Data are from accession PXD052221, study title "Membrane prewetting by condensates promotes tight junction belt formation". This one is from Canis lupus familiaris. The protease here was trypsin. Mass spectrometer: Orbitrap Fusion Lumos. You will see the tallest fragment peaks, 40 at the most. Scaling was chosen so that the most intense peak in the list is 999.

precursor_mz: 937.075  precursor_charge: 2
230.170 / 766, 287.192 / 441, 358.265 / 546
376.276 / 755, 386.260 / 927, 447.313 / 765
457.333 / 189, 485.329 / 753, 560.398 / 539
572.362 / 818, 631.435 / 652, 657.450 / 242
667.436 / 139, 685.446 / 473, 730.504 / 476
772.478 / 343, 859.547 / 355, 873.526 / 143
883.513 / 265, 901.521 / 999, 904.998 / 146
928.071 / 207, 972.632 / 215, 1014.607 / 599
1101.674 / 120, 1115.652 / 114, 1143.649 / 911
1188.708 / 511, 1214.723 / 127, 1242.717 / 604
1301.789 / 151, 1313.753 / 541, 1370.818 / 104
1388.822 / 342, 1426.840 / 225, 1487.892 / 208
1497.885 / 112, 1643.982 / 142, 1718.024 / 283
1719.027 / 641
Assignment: [TMT6plex]-GVVSLSEIEVALAK[TMT6plex]
Confidence in the match: high, 99%
Formula: C79[13C]8H151N17[15N]2O25; Calculated mass: 1872.1338 Da; Matched intensity: 93%; Protein match: Microtubule-associated protein (MAP4, A0A8C0P3H4); Location: 501-514
Explained peaks:
* 230.170 = tag ion
* 287.192 = b1
* 358.265 = a2
* 376.276 = y1
* 386.260 = b2
* 447.313 = y2
* 457.333 = a3
* 485.329 = b3
* 560.398 = y3
* 572.362 = b4
* 631.435 = y4
* 657.450 = a5
* 667.436 = b5-H2O
* 685.446 = b5
* 730.504 = y5
* 772.478 = b6
* 859.547 = y6
* 873.526 = a7
* 883.513 = b7-H2O
* 901.521 = b7
* 928.071 = prec-H2O(2+)
* 972.632 = y7
* 1014.607 = b8
* 1101.674 = y8
* 1115.652 = a9
* 1143.649 = b9
* 1188.708 = y9
* 1214.723 = a10
* 1242.717 = b10
* 1301.789 = y10
* 1313.753 = b11
* 1370.818 = y11-H2O
* 1388.822 = y11
* 1426.840 = b12
* 1487.892 = y12
* 1497.885 = b13